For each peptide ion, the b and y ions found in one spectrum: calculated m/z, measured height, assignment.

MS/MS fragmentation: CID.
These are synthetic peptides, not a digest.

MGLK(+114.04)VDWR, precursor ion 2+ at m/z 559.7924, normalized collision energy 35
175.119 2 y1+
189.069 2 b2+
302.153 4 b3+
361.198 100 y2+
409.219 6 y5++
465.761 16 y6++
476.225 15 y3+
494.272 11 y7++
544.291 22 b4+
575.294 20 y4+
643.360 12 b5+
758.387 60 b6+
817.432 13 y5+
930.516 2 y6+
944.466 3 b7+
987.537 5 y7+

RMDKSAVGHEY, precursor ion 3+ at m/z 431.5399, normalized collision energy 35
182.081 18 y1+
266.139 5 b4++
288.149 3 b2+
302.640 11 y5++
309.655 24 b5++
311.124 7 y2+
338.158 6 y6++
345.174 12 b6++
381.674 5 y7++
394.708 11 b7++
403.176 23 b3+
423.219 18 b8++
445.722 5 y8++
448.183 3 y3+
491.748 100 b9++
503.235 2 y9++
505.204 24 y4+
531.271 70 b4+
556.269 73 b10++
568.756 3 y10++
604.273 26 y5+
618.303 2 b5+
675.310 12 y6+
762.342 8 y7+

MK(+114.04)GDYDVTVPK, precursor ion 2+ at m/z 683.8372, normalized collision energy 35
244.166 38 y2+
272.179 2 y5++
343.234 6 y3+
355.152 1 b5++
374.186 22 b2+
431.207 6 b3+
444.282 9 y4+
462.200 2 b7++
497.248 2 y9++
512.724 4 b8++
543.350 17 y5+
546.234 10 b4+
562.258 4 b9++
610.784 7 b10++
618.317 38 y10++
658.377 12 y6+
709.297 6 b5+
821.440 15 y7+
824.324 14 b6+
923.393 9 b7+
936.467 9 y8+
993.489 100 y9+
1024.440 9 b8+
1123.509 79 b9+
1220.562 4 b10+